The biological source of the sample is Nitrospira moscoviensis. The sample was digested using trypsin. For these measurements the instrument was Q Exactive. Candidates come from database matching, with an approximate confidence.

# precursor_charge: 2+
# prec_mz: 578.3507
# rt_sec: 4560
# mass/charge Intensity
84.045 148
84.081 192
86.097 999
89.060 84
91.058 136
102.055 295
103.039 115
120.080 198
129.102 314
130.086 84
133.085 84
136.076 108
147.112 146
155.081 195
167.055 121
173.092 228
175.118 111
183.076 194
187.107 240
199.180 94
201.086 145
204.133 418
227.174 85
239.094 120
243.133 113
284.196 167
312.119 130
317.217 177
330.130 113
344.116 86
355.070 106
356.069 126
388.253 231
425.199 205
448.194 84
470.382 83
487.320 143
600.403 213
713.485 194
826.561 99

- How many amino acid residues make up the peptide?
  11 amino acid residues.

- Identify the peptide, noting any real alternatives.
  {"EAELLLVAIGK": 0.99}

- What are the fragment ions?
  147.112 [y1+] | 204.133 [y2+] | 317.217 [y3+] | 388.253 [y4+] | 487.320 [y5+] | 600.403 [y6+] | 713.485 [y7+] | 826.561 [y8+] | 201.086 [b2+] | 330.130 [b3+] | 129.102 [y1-H2O+] | 130.086 [y1-NH3+] | 187.107 [y2-NH3+] | 183.076 [b2-H2O+] | 312.119 [b3-H2O+] | 425.199 [b4-H2O+] | 102.055 [a1+] | 173.092 [a2+] | 199.180 [LL-CO internal] | 227.174 [LL internal] | 243.133 [EL internal] | 284.196 [LVA internal] | 84.045 [E-H2O immonium] | 84.081 [K-NH3 immonium] | 86.097 [L/I immonium]